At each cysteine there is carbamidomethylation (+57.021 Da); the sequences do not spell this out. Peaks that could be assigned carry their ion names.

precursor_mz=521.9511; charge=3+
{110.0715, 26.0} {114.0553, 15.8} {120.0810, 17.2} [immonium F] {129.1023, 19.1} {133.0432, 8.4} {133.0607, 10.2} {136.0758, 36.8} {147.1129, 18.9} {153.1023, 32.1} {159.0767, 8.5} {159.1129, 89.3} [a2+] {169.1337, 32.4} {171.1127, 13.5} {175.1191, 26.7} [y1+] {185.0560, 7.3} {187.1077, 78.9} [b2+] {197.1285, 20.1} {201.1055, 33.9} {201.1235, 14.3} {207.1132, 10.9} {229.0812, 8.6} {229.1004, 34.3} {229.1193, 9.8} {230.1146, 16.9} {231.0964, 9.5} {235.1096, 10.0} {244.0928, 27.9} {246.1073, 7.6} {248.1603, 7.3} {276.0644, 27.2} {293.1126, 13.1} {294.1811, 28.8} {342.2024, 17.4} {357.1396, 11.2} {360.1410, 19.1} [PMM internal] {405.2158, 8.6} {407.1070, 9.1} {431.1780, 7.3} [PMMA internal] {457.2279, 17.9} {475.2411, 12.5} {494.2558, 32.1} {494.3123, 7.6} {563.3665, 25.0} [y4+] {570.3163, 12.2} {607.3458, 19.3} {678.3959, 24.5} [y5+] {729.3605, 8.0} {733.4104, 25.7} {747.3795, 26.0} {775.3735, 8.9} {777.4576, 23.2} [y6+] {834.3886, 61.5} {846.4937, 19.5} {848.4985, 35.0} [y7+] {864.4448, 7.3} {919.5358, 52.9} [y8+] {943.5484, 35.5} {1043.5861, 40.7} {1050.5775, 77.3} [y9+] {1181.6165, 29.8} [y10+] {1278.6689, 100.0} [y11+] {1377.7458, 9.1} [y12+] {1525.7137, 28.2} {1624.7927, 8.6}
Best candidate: SVVPMMAAVDFLKR, 99%
Mods: none; Elemental formula: C70H118N18O18S2; Calculated monoisotopic mass: 1562.8313 Da; Matched intensity: 40%; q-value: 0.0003; Order taken from the database: S1-V2, F11-K13

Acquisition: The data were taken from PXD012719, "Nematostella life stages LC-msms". The sample was sourced from Nematostella vectensis. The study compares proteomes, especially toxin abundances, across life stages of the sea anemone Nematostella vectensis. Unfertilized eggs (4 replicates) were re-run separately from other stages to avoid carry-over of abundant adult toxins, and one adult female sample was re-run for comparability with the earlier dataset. The proteins had been digested by trypsin. Analysis was carried out on Q Exactive. Note that fragments of known charge are reported as if singly charged.